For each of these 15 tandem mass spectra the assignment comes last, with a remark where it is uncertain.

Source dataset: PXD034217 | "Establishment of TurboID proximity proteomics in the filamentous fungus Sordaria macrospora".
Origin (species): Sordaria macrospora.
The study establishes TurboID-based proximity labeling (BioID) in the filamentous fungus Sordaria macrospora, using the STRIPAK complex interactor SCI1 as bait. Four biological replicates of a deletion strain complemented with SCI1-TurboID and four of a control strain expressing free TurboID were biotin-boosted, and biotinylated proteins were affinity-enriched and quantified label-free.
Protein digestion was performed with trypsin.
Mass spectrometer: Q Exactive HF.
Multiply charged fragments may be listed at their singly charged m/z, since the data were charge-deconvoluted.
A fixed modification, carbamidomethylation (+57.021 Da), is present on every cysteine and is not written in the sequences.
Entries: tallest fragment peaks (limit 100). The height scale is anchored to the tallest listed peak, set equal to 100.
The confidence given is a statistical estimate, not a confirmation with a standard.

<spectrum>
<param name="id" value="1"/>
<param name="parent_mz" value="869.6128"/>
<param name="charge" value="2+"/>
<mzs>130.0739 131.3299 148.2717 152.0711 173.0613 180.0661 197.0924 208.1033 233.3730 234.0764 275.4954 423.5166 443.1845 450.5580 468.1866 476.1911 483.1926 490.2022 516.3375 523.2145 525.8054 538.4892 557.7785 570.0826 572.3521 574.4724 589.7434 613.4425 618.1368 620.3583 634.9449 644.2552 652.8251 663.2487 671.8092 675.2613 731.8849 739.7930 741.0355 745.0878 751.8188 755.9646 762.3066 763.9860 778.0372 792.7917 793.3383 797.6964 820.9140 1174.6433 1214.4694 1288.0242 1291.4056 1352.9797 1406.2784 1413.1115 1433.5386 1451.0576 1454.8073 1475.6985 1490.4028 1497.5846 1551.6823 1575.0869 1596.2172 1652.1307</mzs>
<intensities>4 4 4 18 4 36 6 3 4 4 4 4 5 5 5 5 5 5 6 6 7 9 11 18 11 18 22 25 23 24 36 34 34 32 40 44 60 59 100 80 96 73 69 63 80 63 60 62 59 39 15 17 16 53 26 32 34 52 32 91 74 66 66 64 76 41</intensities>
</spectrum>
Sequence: unidentified

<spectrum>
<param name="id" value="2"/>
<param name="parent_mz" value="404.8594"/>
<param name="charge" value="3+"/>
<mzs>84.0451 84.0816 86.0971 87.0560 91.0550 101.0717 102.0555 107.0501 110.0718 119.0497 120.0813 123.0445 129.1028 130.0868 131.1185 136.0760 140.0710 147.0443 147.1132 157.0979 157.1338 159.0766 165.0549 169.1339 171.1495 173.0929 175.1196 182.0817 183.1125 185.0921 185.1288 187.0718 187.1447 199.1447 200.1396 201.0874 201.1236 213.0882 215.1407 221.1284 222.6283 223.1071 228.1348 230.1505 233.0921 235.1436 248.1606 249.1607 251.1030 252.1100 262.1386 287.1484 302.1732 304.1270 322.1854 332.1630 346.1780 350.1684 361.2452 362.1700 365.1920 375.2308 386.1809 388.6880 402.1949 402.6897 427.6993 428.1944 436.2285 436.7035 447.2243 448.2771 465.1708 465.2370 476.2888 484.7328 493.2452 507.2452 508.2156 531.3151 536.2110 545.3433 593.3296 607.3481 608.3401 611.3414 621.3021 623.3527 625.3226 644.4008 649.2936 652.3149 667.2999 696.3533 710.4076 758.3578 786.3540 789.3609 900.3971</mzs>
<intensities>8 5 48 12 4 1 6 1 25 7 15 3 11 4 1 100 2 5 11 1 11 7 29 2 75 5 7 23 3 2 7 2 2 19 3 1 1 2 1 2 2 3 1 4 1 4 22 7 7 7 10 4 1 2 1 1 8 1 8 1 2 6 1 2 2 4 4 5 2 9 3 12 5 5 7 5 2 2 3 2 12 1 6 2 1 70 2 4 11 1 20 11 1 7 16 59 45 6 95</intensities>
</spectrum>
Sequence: no reliable match

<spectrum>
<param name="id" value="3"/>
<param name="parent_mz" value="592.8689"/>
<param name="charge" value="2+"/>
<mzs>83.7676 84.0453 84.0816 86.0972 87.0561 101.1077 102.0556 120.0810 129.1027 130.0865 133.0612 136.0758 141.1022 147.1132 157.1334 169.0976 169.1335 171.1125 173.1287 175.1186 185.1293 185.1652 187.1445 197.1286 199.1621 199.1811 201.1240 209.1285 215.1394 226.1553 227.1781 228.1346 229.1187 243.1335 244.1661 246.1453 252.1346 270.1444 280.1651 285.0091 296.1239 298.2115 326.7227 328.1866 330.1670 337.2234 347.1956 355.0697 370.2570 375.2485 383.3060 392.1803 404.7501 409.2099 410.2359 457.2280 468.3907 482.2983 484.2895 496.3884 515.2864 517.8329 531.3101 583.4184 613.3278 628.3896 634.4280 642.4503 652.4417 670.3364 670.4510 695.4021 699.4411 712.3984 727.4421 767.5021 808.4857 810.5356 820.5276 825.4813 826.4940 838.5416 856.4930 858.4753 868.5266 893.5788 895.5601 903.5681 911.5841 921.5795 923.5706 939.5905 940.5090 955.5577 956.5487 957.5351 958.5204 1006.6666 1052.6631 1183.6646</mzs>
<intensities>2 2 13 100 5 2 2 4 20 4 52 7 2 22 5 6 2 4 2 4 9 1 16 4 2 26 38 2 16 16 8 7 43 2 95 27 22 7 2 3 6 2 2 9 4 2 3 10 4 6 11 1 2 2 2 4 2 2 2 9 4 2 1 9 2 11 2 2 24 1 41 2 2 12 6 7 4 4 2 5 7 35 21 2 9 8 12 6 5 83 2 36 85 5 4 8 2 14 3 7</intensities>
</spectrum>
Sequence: unidentified

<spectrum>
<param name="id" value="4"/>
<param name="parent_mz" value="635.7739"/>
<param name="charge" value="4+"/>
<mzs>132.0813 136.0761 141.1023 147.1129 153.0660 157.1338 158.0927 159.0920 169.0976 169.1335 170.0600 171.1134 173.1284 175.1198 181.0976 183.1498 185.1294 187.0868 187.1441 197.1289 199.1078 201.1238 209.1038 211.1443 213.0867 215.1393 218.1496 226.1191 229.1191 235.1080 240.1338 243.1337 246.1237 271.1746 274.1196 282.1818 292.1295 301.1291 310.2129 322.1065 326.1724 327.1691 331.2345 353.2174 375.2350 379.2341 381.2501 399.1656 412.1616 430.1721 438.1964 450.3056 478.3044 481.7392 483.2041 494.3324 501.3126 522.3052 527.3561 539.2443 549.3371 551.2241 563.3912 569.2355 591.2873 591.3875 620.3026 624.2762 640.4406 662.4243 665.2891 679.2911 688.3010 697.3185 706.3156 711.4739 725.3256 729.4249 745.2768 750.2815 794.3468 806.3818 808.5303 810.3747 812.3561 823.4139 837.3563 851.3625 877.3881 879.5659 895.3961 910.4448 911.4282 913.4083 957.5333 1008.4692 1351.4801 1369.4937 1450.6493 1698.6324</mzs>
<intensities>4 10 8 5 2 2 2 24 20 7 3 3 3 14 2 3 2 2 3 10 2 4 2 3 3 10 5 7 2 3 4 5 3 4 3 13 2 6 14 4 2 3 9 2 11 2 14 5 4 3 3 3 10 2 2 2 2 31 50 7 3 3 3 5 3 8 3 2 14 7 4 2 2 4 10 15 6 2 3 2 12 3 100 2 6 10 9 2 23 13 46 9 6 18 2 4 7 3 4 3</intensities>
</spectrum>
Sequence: unknown

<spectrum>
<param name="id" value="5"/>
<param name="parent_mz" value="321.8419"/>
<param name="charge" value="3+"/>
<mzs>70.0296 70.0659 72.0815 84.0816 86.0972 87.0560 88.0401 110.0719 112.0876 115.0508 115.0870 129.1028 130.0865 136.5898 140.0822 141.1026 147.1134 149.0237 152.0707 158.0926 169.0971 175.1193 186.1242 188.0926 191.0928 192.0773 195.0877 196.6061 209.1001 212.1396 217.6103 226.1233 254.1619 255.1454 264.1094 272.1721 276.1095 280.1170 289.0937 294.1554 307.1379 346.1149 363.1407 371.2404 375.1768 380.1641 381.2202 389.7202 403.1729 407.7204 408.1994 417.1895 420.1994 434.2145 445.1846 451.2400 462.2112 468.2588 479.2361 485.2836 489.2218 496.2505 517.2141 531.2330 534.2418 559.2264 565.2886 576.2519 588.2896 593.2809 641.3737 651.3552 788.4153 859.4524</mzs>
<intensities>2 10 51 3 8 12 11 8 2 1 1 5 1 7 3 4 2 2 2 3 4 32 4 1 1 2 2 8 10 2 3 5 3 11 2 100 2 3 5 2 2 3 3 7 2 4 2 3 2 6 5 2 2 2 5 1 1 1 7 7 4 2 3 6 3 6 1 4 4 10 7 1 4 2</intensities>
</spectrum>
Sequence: no reliable match

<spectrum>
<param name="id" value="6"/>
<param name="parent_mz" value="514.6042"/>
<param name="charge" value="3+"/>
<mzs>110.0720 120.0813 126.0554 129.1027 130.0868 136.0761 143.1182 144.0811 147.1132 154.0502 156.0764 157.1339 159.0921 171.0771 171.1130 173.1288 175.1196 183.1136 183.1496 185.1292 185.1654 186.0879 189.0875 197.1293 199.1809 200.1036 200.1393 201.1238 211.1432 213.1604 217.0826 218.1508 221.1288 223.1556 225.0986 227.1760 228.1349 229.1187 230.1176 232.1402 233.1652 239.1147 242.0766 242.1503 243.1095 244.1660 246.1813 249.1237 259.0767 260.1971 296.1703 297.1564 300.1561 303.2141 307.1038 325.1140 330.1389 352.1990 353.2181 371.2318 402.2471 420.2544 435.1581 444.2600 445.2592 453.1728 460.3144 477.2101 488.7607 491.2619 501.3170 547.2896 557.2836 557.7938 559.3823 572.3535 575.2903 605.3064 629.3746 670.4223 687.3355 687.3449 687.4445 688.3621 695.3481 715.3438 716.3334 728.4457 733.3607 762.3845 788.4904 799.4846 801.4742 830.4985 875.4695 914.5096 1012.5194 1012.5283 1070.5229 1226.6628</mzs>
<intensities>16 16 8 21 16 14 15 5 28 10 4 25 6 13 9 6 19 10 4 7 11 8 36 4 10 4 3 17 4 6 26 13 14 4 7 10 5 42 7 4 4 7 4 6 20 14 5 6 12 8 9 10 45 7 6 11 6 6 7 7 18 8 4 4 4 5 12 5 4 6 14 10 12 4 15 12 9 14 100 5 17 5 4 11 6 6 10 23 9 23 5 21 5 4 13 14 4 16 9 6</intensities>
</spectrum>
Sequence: AISTVFDIHANEPK, low
Ions assigned:
147.1132 → y1 +K
244.1660 → y2 +P
695.3481 → y6
1070.5229 → y9 +FDI
185.1292 → b2 +AI
129.1027 → y1-H2O
130.0868 → y1-NH3
157.1339 → a2
110.0720 → immonium H
120.0813 → immonium F

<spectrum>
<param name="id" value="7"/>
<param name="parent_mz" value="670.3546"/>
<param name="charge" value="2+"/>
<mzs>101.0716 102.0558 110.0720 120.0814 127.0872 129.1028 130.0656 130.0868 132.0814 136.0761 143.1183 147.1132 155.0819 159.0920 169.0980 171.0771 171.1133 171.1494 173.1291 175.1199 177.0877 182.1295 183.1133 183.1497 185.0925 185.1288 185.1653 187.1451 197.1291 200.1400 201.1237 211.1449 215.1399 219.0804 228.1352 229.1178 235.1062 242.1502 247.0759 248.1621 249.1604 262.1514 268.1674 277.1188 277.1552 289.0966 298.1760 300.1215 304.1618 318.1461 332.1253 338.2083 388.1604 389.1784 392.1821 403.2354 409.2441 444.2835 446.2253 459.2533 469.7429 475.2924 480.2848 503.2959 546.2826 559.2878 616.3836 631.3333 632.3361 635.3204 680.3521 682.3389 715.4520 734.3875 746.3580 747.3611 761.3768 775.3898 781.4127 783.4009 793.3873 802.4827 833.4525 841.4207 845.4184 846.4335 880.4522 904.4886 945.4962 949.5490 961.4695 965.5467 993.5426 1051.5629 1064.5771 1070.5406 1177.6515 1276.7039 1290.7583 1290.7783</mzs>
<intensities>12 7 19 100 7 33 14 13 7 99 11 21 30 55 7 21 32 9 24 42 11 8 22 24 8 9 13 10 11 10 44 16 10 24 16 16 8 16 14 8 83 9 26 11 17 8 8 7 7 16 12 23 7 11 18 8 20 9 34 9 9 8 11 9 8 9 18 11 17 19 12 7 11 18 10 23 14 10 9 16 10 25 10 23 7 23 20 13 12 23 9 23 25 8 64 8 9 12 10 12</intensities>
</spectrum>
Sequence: [Gln->pyro-Glu]-QILAAVESVPSDK, medium
Ions assigned:
147.1132 → y1 +K
446.2253 → y4 +PSD
632.3361 → y6 +SV
761.3768 → y7 +E
338.2083 → b3 +[Gln->pyro-Glu]-QIL
409.2441 → b4 +A
480.2848 → b5 +A
129.1028 → y1-H2O
130.0868 → y1-NH3
197.1291 → a2
101.0716 → immonium Q
102.0558 → immonium E

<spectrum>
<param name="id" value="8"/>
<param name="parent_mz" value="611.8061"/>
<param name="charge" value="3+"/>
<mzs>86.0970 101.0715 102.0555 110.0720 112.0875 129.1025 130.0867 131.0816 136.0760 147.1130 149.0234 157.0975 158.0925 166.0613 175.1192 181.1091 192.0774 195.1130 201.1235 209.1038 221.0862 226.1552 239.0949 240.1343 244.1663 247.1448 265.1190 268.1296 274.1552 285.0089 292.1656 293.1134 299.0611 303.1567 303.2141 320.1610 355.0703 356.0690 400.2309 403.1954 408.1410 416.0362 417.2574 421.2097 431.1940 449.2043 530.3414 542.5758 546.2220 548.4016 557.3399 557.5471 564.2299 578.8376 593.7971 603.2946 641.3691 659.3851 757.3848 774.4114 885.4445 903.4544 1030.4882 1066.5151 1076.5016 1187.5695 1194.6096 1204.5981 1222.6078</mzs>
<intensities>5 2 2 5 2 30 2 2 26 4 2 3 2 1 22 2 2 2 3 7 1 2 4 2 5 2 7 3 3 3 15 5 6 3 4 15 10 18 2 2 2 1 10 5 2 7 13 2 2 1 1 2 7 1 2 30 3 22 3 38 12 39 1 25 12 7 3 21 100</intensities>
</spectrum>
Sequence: no reliable match

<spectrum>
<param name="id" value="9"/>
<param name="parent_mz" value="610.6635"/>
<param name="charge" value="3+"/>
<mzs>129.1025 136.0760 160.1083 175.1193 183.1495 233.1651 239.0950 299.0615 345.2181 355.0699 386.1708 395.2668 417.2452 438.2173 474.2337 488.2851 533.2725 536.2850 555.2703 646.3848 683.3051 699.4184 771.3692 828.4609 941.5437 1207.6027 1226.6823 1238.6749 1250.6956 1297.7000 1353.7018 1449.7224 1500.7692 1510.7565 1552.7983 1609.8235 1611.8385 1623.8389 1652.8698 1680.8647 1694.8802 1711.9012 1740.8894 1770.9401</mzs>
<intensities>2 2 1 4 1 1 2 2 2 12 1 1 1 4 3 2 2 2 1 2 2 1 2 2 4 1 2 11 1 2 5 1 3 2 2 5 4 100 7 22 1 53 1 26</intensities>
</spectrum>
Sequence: unknown

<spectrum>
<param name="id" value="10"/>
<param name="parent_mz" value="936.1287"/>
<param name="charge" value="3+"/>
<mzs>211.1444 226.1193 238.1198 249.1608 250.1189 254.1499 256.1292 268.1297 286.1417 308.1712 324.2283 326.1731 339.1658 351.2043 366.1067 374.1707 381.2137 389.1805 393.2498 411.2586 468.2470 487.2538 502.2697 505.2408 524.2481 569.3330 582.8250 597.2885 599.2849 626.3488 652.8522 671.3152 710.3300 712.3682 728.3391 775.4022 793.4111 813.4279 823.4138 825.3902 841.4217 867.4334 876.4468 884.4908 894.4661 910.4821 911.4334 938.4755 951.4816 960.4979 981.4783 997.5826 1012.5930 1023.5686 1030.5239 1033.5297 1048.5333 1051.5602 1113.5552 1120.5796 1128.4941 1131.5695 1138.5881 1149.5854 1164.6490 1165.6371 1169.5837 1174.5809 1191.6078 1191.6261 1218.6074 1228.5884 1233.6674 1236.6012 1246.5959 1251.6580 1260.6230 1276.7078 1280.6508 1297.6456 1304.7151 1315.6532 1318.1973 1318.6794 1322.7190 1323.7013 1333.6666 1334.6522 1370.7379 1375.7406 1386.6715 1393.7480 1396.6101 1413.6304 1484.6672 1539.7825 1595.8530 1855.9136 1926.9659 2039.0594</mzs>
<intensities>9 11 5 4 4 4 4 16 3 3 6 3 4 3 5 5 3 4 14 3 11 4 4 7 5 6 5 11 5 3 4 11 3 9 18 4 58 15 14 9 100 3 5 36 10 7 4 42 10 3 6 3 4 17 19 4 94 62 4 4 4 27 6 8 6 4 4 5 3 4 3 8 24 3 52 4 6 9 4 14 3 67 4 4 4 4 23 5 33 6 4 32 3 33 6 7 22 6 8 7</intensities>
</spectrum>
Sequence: no confident match

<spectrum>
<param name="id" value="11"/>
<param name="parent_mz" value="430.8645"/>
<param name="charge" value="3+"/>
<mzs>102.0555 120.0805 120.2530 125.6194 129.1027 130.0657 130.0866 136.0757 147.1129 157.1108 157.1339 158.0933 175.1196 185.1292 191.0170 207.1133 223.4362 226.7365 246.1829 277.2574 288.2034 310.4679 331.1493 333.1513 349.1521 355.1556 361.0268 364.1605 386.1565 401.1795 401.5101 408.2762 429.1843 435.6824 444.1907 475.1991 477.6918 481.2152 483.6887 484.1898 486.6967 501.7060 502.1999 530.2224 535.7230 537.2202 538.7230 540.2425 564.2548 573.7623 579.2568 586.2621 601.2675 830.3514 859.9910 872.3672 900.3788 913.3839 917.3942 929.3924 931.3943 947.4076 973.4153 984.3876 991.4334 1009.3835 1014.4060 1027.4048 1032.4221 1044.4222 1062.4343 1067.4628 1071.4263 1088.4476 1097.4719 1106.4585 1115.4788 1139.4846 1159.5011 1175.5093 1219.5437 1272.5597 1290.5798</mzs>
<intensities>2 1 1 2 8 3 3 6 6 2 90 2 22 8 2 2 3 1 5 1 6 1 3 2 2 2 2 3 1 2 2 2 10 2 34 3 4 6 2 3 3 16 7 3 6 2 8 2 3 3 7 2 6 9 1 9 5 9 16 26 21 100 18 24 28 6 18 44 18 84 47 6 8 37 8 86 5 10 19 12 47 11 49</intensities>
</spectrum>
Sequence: unknown

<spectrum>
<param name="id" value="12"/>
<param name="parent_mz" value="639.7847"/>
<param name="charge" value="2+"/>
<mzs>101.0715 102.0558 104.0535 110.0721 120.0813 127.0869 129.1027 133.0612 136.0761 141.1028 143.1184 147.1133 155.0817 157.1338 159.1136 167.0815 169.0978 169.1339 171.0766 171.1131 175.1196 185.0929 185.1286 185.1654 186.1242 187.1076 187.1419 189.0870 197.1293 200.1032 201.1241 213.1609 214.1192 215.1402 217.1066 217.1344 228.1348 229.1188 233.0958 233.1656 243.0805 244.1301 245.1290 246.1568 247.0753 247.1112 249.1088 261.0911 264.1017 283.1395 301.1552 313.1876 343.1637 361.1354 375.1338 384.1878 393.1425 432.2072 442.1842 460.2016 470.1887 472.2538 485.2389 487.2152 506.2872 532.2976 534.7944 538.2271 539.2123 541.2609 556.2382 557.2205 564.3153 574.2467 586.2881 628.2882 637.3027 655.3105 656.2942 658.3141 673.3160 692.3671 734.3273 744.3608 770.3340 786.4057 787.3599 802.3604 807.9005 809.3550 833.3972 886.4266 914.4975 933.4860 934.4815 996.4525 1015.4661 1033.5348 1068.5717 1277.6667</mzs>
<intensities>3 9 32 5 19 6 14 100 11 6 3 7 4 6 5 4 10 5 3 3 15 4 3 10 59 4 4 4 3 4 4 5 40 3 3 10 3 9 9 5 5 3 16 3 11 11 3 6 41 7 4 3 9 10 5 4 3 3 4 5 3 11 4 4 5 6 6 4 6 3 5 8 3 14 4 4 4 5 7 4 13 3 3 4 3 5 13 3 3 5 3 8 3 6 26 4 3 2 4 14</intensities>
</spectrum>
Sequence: unknown

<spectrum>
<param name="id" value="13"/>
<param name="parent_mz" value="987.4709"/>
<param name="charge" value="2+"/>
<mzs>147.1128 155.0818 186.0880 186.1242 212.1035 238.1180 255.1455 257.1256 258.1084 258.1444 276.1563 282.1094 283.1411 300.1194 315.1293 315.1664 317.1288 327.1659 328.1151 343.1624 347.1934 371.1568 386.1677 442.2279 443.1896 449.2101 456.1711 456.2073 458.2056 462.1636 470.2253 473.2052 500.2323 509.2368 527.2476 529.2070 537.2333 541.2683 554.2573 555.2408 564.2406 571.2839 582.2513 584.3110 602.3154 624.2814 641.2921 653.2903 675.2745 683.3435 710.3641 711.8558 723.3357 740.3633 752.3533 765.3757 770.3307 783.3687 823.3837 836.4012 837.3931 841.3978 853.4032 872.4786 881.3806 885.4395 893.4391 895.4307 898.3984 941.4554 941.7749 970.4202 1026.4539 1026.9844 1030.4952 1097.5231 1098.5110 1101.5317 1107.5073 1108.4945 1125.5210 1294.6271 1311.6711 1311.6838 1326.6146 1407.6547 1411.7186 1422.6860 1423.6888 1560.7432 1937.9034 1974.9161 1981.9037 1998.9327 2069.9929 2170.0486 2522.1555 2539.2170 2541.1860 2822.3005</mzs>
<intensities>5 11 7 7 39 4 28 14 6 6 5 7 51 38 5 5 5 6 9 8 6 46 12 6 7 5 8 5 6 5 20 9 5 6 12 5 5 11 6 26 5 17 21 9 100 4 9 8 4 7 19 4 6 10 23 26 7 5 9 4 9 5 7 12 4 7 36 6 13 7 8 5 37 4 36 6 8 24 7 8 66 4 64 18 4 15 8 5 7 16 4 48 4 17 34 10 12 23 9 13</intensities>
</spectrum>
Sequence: no reliable match

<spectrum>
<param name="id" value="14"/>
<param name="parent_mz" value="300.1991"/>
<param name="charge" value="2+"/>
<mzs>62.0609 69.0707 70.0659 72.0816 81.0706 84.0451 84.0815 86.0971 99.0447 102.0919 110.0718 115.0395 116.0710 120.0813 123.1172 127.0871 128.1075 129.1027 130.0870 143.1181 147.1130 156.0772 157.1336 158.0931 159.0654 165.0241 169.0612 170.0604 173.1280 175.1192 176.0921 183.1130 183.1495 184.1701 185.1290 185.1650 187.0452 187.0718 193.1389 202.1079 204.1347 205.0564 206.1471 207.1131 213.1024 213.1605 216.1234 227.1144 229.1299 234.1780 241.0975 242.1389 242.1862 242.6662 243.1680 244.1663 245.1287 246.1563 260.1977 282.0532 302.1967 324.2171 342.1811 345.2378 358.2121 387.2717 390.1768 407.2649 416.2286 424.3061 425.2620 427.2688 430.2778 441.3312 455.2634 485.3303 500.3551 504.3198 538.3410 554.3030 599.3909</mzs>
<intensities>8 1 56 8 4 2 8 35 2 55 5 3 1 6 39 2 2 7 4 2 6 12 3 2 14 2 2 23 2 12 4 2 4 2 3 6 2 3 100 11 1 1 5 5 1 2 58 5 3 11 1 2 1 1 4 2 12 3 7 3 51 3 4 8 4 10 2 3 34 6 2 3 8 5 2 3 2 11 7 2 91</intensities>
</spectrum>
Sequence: unidentified

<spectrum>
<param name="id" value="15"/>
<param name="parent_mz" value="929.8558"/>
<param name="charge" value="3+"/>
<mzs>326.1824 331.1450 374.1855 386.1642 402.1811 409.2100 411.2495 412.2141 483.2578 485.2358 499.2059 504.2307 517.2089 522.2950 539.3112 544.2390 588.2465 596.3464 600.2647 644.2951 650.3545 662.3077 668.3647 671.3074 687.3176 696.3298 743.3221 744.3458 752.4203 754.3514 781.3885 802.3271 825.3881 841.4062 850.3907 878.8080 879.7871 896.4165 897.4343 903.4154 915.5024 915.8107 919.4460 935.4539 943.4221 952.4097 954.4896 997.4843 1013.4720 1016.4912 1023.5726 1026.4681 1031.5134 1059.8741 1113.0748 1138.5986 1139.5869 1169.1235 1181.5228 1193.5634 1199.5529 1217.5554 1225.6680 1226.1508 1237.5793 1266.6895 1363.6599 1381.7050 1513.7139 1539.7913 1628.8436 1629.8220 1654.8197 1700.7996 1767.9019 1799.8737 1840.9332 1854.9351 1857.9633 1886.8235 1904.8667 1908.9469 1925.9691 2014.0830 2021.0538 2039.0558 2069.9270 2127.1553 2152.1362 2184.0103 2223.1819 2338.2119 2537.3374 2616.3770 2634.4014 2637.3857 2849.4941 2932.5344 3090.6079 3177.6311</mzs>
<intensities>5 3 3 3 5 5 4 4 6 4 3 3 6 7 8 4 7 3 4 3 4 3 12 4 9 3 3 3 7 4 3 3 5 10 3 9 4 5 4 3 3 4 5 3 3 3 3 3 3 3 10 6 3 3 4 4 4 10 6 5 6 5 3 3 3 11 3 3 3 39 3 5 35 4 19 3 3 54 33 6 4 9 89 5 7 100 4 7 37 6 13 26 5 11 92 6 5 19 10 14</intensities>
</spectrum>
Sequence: unassigned